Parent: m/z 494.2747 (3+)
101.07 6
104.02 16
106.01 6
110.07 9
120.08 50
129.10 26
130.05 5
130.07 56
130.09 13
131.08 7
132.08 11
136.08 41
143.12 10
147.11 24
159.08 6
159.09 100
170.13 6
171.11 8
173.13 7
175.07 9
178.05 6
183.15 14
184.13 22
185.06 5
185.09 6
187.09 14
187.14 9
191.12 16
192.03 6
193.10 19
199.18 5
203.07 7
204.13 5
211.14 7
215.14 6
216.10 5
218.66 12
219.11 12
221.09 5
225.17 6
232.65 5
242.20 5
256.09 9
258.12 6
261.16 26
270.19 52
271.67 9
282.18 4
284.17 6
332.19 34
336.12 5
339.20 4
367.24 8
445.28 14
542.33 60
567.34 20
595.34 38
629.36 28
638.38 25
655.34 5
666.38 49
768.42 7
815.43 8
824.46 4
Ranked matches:
  RIPPMAWSPLAGGK	0.99
Molecular formula: C68H109N19O16S; Bond coverage: 12 of 13; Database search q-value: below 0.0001; Species: Bacillus subtilis; Observed mass: 1479.802 Da
Assigned peaks: {"Imm-W": 159.09, "y6": 542.33, "b2": 270.19, "b6": 666.38, "b5": 595.34, "y4": 332.19, "y7": 629.36, "y3": 261.16, "y1-H2O": 129.10, "a6": 638.38, "y1": 147.11, "b3²⁺": 184.13, "a5": 567.34, "int(IP-CO)": 183.15, "y5": 445.28, "y1-NH3": 130.09, "y6²⁺": 271.67, "b3": 367.24, "y8": 815.43, "y3²⁺": 131.08, "int(IP)": 211.14, "int(SP)": 185.09, "int(AW)": 258.12, "b4²⁺": 232.65, "a2": 242.20, "y2": 204.13, "int(PLA)": 282.18, "int(PLAG)": 339.20}

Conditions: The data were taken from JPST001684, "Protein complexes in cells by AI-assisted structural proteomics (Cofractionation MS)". Species sampled: Bacillus subtilis subsp. subtilis str. 168. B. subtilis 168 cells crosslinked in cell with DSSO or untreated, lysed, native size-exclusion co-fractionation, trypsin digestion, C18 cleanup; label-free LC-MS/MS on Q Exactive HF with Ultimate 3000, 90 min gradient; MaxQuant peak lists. Experimental condition: strain: 168. Protein digestion was performed with trypsin.